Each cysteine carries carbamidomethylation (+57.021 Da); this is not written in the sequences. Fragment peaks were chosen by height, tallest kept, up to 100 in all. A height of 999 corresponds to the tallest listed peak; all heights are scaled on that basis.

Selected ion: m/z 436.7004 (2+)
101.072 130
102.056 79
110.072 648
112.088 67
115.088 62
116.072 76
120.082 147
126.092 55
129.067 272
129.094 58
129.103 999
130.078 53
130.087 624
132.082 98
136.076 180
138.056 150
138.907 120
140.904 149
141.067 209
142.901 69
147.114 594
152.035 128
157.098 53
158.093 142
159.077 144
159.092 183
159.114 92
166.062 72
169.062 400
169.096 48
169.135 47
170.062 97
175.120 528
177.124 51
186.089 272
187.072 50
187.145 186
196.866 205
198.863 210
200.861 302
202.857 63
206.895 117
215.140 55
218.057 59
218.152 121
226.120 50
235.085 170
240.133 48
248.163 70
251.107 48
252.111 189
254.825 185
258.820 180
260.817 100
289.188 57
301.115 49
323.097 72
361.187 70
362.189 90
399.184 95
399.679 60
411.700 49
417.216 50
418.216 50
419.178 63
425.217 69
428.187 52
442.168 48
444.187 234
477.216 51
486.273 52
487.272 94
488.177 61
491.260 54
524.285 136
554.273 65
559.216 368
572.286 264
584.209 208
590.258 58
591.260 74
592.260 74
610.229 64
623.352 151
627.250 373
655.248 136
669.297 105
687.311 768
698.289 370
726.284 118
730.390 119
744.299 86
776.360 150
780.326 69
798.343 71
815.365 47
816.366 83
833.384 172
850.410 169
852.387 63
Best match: not identified
Measured neutral mass: 871.386 Da

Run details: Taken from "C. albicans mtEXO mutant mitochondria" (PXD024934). Source species: Candida albicans. Sample conditions: material: isolated mitochondria; extract: FASP trypsin digest. enzyme=trypsin. The instrument in this experiment was LTQ Orbitrap Elite; ions were fragmented by HCD.